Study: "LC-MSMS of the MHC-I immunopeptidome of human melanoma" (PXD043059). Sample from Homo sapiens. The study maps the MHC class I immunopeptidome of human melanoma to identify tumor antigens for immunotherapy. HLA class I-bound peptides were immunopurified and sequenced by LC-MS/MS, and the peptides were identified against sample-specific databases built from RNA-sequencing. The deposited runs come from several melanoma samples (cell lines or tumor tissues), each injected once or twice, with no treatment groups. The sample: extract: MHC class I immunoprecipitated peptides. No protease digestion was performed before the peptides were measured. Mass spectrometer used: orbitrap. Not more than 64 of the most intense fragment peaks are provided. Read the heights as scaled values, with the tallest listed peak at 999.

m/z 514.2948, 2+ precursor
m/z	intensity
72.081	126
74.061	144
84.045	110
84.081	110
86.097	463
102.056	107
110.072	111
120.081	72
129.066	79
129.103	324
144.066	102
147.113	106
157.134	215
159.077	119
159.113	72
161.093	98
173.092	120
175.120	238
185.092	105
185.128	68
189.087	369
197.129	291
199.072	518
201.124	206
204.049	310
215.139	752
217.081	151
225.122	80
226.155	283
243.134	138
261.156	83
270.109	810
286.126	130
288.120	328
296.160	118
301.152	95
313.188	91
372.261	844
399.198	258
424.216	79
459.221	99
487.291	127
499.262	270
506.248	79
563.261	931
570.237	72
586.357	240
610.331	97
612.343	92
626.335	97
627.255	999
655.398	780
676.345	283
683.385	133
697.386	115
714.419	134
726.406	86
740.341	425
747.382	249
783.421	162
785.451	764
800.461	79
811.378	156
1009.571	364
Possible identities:
1. EIAQVDPKK | 0.99
Formula: C45H78N12O15
Share of listed intensity explained: 31%
Source protein: Protein canopy homolog 2 (CNPY2, Q9Y2B0)
Organism: Homo sapiens
Neutral mass: 1026.575 Da
Peaks accounted for:
m/z 72.081: imm. V
m/z 84.045: imm. E-18
m/z 84.081: imm. K-17
m/z 86.097: imm. L/I
m/z 102.056: a1
m/z 129.103: y1-18
m/z 147.113: y1
m/z 215.139: a2
m/z 225.122: b2-18
m/z 243.134: b2
m/z 296.160: b3-18
m/z 313.188: IAQ internal
m/z 372.261: y3
m/z 424.216: b4-18
m/z 487.291: y4
m/z 586.357: y5
m/z 697.386: y6-17
m/z 714.419: y6
m/z 785.451: y7